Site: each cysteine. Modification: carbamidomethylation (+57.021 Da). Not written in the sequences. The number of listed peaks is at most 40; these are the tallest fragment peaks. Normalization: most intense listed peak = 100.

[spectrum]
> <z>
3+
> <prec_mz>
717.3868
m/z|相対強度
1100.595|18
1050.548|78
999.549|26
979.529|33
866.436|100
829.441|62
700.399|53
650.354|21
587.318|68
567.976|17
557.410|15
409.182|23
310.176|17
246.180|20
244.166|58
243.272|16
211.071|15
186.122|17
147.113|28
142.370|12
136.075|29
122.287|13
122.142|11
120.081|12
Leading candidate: (carb)-AVVTHVSELATGLELSQQPK
Certainty: likely
Neutral mass: 2149.139 Da
Ions assigned: 147.113 -> y1+ +K, 244.166 -> y2+ +P, 587.318 -> y5+ +SQQ, 700.399 -> y6+ +L, 829.441 -> y7+ +E, 999.549 -> y9+ +GL, 1100.595 -> y10+ +T, 866.436 -> b8+, 979.529 -> b9+ +L, 1050.548 -> b10+ +A, 186.122 -> a2+

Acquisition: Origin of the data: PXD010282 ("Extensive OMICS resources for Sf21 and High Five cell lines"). The study's record names Spodoptera frugiperda and Trichoplusia ni. Recorded for this sample: strain: High Five; material: cells; extract: tryptic peptides, high pH reversed-phase prefractionated; method: MaxQuant Andromeda peak list, HCD FTMS. enzyme=trypsin. Note that fragments of known charge are reported as if singly charged.